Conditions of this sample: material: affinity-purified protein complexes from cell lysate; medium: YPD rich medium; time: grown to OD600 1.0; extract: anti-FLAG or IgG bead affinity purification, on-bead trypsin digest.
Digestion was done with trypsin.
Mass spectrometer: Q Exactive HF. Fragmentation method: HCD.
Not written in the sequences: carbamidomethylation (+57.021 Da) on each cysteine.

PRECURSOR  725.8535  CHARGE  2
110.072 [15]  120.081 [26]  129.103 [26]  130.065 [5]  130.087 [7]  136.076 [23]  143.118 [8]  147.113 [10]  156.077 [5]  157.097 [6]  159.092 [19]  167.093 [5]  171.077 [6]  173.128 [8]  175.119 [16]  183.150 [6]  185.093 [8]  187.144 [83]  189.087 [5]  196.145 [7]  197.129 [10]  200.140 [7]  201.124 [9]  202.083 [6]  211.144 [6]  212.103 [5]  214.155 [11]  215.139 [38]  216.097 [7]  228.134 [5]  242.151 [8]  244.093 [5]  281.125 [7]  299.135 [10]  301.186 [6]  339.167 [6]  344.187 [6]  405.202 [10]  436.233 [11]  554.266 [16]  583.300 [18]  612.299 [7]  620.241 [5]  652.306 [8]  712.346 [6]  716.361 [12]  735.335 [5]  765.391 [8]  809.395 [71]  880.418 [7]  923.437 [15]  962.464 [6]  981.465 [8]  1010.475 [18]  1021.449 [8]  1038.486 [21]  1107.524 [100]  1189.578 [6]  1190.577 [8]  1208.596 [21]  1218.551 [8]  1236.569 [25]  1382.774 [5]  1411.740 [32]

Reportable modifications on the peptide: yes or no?
Modifications to report: none.

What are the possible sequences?
TIEPSNPEFGFGR
Confidence: 99%

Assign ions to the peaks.
immonium F: 120.081
internal PS-CO: 157.097
y1: 175.119
internal PS: 185.093
a2: 187.144
b2-H2O: 197.129
internal SN: 202.083
internal NP: 212.103
b2: 215.139
internal PSN-H2O: 281.125
internal PSN: 299.135
b3: 344.187
y7++: 405.202
y4: 436.233
y10++: 554.266
y5: 583.300
y6: 712.346
y7: 809.395
y8: 923.437
y9: 1010.475
y10: 1107.524
y11-H2O: 1218.551
y11: 1236.569

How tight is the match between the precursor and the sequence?
The deviation from the calculated m/z of 725.8517 is +2.5 ppm.

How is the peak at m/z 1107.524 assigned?
That's y10 at m/z 1107.524, in other words the last 10 residues (PSNPEFGFGR), charge 1+.